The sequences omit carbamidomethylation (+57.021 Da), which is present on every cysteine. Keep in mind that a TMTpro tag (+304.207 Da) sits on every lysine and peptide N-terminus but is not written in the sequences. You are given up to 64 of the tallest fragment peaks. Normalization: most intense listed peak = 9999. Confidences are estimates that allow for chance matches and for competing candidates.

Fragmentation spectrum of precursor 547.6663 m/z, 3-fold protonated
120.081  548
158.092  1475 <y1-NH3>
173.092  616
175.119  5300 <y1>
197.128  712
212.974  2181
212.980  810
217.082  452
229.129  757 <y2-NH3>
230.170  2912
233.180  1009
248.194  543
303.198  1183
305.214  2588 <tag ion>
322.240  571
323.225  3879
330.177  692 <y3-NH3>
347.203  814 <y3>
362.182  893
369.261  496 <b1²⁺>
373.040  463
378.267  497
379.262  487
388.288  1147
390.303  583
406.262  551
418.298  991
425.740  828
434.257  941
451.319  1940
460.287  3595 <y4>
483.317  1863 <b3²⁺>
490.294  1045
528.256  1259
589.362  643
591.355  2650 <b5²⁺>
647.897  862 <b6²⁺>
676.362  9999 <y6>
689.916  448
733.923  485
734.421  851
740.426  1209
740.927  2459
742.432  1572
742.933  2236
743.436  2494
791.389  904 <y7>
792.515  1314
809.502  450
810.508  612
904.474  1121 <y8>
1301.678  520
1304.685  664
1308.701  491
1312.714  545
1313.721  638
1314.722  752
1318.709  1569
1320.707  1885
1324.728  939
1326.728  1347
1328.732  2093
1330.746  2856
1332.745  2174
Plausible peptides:
1. KLDSELTAR	0.99
Molecular formula: C59[13C]14H127N15[15N]4O22
Error: +1.0 ppm
Bond coverage: 6 of 8
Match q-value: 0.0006
Stretches of unproven order: S4-E5, T7-A8

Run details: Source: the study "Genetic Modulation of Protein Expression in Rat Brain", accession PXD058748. Sampled organism(s): Rattus norvegicus. Recorded for this sample: material: whole brain. Proteolysis: trypsin. Data were collected with HCD fragmentation on Orbitrap Fusion.